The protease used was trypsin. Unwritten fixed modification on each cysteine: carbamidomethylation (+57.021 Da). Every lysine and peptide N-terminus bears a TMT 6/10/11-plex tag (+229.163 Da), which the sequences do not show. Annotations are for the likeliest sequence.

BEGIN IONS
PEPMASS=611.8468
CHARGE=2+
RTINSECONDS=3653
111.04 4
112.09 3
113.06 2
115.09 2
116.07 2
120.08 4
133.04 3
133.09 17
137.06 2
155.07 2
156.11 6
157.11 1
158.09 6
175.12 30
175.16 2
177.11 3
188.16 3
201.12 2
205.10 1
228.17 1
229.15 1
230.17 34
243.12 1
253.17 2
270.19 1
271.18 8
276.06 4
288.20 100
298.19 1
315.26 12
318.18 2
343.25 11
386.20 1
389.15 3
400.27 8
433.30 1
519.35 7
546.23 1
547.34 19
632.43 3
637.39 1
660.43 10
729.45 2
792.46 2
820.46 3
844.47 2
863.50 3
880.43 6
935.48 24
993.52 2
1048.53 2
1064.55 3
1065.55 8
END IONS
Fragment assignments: 112.09 immonium R-NH3; 120.08 immonium F; 133.04 immonium C(cam); 157.11 y1-H2O; 158.09 y1-NH3; 175.12 y1; 205.10 internal-GF; 230.17 whole tag; 270.19 y2-H2O; 271.18 y2-NH3; 276.06 internal-CD; 288.20 y2; 315.26 a1; 318.18 internal-GFL; 343.25 b1; 386.20 y3-NH3; 389.15 internal-LCD; 400.27 b2; 519.35 a3; 546.23 y4-NH3; 547.34 b3; 632.43 a4; 660.43 b4; 792.46 a5; 820.46 b5; 880.43 y7; 935.48 b6
Proposed sequence: IGFLCDIR, 0.99
Mods: only the fixed ones
Monoisotopic mass: 1221.6743 Da
Mass error: +3.9 ppm
Matched intensity: 80%
Bond coverage: 7 of 7
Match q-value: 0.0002
Neutral mass: 1221.679 Da
Order taken from the database: none